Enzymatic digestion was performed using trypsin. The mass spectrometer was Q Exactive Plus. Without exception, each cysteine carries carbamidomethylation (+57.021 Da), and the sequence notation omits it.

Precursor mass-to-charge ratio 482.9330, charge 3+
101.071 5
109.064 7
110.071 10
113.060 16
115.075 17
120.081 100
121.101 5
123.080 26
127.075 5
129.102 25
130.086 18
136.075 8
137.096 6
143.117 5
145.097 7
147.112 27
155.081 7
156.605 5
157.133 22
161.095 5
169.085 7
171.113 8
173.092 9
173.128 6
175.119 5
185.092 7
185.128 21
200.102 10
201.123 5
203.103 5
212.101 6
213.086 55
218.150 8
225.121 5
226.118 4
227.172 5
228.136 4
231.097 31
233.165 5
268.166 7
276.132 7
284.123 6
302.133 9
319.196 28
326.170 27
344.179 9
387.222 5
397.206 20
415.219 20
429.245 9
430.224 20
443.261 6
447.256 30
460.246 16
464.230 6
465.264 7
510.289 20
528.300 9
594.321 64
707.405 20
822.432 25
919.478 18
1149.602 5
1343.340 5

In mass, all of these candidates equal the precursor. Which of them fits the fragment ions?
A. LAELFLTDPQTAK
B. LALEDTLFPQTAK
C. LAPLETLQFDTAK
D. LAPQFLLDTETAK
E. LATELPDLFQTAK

LATELPDLFQTAK, option E. b and y ion matches: 5 for A, 5 for B, 5 for C, 4 for D and 12 for E.

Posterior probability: 0.99
Annotated peaks:
* 101.071 = imm. Q
* 120.081 = imm. F
* 129.102 = y(1)-H2O
* 130.086 = y(1)-NH3
* 145.097 = internal-AT-CO
* 147.112 = y(1)
* 155.081 = internal-AT-H2O
* 157.133 = a(2)
* 173.092 = internal-AT
* 185.092 = internal-PD-CO
* 185.128 = b(2)
* 201.123 = y(2)-NH3
* 203.103 = internal-TE-CO
* 213.086 = internal-PD
* 218.150 = y(2)
* 231.097 = internal-TE
* 268.166 = b(3)-H2O
* 276.132 = internal-FQ
* 284.123 = internal-ATE-H2O
* 302.133 = internal-ATE
* 319.196 = y(3)
* 326.170 = internal-LPD
* 344.179 = internal-TEL
* 387.222 = a(4)
* 397.206 = b(4)-H2O
* 415.219 = b(4)
* 429.245 = y(4)-H2O
* 430.224 = y(4)-NH3
* 447.256 = y(4)
* 460.246 = y(8)++
* 510.289 = b(5)-H2O
* 528.300 = b(5)
* 594.321 = y(5)
* 707.405 = y(6)
* 822.432 = y(7)
* 919.478 = y(8)